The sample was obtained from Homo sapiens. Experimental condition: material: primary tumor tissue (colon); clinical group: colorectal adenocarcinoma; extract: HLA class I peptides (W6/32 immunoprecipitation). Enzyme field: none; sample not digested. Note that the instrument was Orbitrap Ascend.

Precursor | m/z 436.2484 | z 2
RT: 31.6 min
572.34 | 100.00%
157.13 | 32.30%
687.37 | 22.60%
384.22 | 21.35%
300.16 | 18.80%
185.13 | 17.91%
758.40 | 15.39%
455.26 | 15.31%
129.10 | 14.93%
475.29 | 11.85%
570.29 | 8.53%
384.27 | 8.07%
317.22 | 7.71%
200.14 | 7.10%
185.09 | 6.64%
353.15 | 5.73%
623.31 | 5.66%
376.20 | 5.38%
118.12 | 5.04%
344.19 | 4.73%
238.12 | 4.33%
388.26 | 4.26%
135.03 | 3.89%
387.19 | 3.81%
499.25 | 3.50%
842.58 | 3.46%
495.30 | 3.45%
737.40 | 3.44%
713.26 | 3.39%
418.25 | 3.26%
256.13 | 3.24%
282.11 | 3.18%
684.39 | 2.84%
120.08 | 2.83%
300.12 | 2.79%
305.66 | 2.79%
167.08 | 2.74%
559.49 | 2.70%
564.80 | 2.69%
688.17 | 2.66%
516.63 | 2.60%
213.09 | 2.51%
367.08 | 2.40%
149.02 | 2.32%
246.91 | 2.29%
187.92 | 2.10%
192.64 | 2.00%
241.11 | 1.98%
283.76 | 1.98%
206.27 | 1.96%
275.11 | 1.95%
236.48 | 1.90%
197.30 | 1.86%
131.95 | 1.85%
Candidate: LADPSAKAV
Estimated probability: 99%
PTMs: none
Chemical formula: C38H66N10O13
Mass error: +1.3 ppm
Matched intensity: 71%
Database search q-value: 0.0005
Neutral mass: 870.482 Da
Order not shown by the fragments: K7-V9
Peaks accounted for:
317.22  y3
388.26  y4
475.29  y5
572.34  y6
687.37  y7
344.19  y7²⁺
758.40  y8
185.13  b2
300.16  b3
157.13  a2
167.08  internal-PS-H2O
185.09  internal-PS
200.14  internal-AK
213.09  internal-DP
238.12  internal-PSA-H2O
256.13  internal-PSA
282.11  internal-DPS-H2O
300.12  internal-DPS
384.22  internal-PSAK
455.26  internal-PSAKA